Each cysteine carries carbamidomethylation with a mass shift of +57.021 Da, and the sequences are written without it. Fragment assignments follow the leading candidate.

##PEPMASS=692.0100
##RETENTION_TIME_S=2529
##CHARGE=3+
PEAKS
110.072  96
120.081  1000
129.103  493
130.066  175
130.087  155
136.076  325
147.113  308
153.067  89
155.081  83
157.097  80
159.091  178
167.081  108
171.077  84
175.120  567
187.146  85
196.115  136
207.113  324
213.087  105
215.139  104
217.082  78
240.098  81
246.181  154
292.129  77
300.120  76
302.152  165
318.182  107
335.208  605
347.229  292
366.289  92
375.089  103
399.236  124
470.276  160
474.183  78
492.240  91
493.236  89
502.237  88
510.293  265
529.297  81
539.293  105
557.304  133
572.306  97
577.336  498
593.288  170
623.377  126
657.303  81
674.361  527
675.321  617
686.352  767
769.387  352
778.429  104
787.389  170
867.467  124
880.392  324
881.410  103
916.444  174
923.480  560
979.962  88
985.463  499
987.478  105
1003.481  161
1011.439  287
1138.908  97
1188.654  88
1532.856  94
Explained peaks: y1 at 147.113, y2 at 246.181, y3 at 347.229, y4 at 510.293, y5 at 623.377, y8 at 923.480, b3 at 399.236, b4 at 470.276, b5 at 557.304, b6 at 686.352, b7 at 787.389, b8 at 916.444, b9 at 1003.481, b9^2 at 502.237, y1-H2O at 129.103, y1-NH3 at 130.087, b5-H2O at 539.293, b7-H2O at 769.387, b9-H2O at 985.463, b9-H2O^2 at 493.236, SE internal at 217.082, SFG internal at 292.129, immonium F at 120.081, immonium Y at 136.076
ID: RLEASETESFGNEIYTVK with an M+1 precursor
Probability: 90%
Mods: none; Chemical formula: C90H141N23O33; Protein: mRNA cap guanine-N(7) methyltransferase (RNMT, O43148); Protein positions: 327-344; Species: Homo sapiens; Neutral mass: 2073.008 Da (M+1 peak); Order not shown by the fragments: R1-E3, G11-E13

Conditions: The sample was sourced from Homo sapiens. The sample was digested using trypsin. These are HCD spectra.